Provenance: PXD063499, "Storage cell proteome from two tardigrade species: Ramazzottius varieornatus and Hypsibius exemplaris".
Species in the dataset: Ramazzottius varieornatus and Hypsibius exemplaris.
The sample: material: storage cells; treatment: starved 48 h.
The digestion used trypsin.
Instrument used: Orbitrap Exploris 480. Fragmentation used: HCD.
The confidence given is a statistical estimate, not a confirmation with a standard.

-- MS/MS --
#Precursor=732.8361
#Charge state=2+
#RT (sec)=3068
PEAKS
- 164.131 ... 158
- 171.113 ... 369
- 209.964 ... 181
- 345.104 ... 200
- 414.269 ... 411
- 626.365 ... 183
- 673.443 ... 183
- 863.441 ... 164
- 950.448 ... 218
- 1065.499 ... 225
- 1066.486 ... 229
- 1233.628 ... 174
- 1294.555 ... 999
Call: AVGGDDSDNGYGPIK
Estimated confidence: 0.90
Could also be: n/a
Mods: none
Molecular formula: C61H93N17O25
Theoretical neutral mass: 1463.6529 Da
Precursor error: +3.3 ppm
Matched intensity: 70%
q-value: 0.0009
Residues whose order the peaks leave open: A1-V2, G3-D5, D8-Y11, G12-K15
Ions assigned:
171.113	b2
345.104	GGDD internal
414.269	y4
863.441	y8
950.448	y9
1065.499	y10
1294.555	y13